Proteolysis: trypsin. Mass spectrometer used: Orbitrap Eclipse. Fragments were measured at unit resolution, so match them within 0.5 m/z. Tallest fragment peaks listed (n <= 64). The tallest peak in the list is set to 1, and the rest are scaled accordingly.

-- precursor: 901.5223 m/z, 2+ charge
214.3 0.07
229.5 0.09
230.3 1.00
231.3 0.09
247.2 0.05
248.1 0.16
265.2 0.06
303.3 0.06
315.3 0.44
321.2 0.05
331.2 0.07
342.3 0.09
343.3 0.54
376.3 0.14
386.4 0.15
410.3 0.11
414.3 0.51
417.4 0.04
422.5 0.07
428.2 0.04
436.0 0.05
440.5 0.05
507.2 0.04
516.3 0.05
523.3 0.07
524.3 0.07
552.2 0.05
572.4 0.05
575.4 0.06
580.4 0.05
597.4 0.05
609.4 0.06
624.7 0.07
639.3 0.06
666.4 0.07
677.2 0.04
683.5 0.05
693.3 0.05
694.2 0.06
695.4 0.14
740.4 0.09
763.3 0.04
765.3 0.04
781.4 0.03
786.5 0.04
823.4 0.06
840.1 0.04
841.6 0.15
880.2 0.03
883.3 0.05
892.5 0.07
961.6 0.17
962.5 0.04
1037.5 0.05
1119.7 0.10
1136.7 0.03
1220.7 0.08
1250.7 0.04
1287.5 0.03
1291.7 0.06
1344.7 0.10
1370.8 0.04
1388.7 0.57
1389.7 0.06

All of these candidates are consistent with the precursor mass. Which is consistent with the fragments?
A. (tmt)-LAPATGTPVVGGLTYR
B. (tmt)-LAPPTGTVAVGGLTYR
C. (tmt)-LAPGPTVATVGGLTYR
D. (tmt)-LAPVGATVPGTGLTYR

A, (tmt)-LAPATGTPVVGGLTYR. Matches among the b and y ions: 17 for A, 12 for B, 11 for C and 7 for D.

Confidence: secure, 99%
Fragment ions: 1388.7: y14, 343.3: b1, 414.3: b2, 315.3: a1, 961.6: y9, 386.4: a2, 841.6: b7, 1119.7: y11, 740.4: b6, 1220.7: y12, 666.4: y6, 892.5: p-H2O 2+, 1389.7: y14 M+1, 1291.7: y13, 609.4: y5, 321.2: y2-NH3, 683.5: b5, 962.5: y9 M+1, 1250.7: b12, 1370.8: y14-H2O, 1136.7: b10